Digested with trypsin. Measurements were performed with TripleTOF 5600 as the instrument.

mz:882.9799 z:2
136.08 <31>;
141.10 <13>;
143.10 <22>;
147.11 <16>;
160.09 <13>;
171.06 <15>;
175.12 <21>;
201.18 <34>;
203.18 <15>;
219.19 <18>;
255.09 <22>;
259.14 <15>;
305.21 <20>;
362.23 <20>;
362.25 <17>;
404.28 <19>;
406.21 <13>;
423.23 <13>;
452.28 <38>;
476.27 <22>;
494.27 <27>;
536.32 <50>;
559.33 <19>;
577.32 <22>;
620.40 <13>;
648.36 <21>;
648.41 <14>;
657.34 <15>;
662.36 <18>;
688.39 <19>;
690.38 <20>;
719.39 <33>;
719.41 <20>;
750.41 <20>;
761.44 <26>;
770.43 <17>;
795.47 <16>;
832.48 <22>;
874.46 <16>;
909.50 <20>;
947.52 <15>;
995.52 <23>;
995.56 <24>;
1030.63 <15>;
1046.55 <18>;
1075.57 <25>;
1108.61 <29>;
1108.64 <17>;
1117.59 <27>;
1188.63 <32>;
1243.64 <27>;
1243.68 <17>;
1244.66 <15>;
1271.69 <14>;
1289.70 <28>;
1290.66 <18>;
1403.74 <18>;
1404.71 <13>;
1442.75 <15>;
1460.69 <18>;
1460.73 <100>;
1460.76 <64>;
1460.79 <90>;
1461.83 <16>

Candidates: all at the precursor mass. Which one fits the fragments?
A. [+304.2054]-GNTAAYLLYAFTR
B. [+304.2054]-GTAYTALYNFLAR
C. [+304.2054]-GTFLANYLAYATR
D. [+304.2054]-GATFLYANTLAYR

Best fit: A

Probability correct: 0.99
Peak identities:
| m/z | ion |
|---|---|
| 175.12 | y1 |
| 423.23 | y3 |
| 494.27 | y4 |
| 657.34 | y5 |
| 770.43 | y6 |
| 1046.55 | y8 |
| 1117.59 | y9 |
| 1188.63 | y10 |
| 1289.70 | y11 |
| 1403.74 | y12 |
| 476.27 | b2 |
| 577.32 | b3 |
| 648.36 | b4 |
| 719.41 | b5 |
| 995.56 | b7 |
| 1108.64 | b8 |
| 1271.69 | b9 |
| 259.14 | y2-17 |
| 406.21 | y3-17 |
| 874.46 | precursor-17^2 |
| 136.08 | immonium Y |